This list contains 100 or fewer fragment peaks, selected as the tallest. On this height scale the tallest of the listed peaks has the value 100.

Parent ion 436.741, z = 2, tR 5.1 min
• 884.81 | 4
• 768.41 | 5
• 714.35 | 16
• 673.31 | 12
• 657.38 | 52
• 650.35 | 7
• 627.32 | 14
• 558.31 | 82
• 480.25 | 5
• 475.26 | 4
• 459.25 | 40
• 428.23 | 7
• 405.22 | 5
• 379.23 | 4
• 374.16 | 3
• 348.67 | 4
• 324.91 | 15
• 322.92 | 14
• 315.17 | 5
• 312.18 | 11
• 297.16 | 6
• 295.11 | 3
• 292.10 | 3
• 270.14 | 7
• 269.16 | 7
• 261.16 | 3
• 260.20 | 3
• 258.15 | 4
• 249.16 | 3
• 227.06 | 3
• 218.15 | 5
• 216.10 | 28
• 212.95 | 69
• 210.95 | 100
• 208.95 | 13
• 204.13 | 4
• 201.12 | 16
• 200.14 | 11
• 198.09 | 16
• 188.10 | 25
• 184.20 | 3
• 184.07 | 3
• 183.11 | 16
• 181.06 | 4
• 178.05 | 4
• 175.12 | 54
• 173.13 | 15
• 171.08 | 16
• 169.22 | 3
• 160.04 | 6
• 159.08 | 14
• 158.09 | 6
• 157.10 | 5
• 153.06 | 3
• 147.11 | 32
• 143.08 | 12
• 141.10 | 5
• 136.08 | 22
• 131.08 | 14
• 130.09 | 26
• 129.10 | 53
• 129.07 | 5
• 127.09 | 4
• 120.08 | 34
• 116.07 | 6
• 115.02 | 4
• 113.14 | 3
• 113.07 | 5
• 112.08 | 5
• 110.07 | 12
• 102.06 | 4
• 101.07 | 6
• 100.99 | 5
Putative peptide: NTVVFHR
Certainty: very likely
Modifications: none | Theoretical neutral mass: 871.4664 Da | Bond coverage: 5 of 6 | From protein: Large ribosomal subunit protein eL15 (rpl15-1, Q86K01) | Location: 197-203 | Order not shown by the fragments: N1-T2
Fragment assignments: immonium H at 110.07; immonium F at 120.08; y1-NH3 at 158.09; y1 at 175.12; a2 at 188.10; b2-H2O at 198.09; b2 at 216.10; b3-H2O at 297.16; y2 at 312.18; b3 at 315.17; parent-NH3 2+ at 428.23; y3 at 459.25; y4 at 558.31; y5 at 657.38

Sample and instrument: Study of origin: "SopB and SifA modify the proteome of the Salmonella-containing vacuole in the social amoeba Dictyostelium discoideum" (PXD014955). Species listed for the study: Dictyostelium discoideum and Salmonella enterica subsp. enterica serovar Typhimurium str. 14028S. Recorded for this sample: fraction: gel slice 1. Protease for the digest: trypsin. Instrument = Q Exactive; fragmentation = HCD.